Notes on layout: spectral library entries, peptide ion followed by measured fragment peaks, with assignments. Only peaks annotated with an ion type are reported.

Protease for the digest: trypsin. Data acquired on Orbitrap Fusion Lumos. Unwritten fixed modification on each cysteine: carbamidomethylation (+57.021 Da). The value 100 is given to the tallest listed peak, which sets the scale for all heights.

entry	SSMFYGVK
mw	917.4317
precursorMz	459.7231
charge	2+
Ion m/z	RelativeIntensity	annotation
104.053	47	imm. M
120.080	100	imm. F
129.102	57	y1-18
130.086	24	y1-17
136.075	15	imm. Y
147.076	44	a2
147.113	56	y1
175.071	23	b2
246.181	13	y2
303.203	36	y3
368.160	31	internal FYG
466.265	50	y4
499.204	14	internal MFYG
613.338	84	y5
744.376	60	y6
831.405	16	y7
$$$$
Reliability: 0.99